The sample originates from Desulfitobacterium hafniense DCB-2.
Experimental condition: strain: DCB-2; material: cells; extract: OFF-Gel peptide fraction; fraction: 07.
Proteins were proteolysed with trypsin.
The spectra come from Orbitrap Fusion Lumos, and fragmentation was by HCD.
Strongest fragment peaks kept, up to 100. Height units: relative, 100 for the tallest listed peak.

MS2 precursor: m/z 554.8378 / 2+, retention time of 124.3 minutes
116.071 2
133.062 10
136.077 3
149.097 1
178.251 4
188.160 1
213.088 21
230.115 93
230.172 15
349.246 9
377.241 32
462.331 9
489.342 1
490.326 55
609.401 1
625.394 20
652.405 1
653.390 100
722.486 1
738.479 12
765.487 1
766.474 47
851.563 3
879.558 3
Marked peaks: {"133.062": "y1", "230.115": "y2", "377.241": "b1", "490.326": "b2", "653.390": "b3", "766.474": "b4", "879.558": "b5", "213.088": "y2-NH3", "349.246": "a1", "462.331": "a2", "625.394": "a3", "738.479": "a4", "851.563": "a5", "136.077": "imm. Y", "230.172": "whole tag"}
Call: [TMT6plex]-FLYLIPN, confident
Modified residues: a TMT 6/10/11-plex tag on the N-terminus
Elemental formula: C53[13C]4H86N9[15N]O12
Theoretical neutral mass: 1107.6531 Da
Precursor error: +7.1 ppm
Share of listed intensity explained: 97%
Measured neutral mass: 1107.661 Da
Termini: one end was not made by the enzyme
Order not fixed by the main ion series: none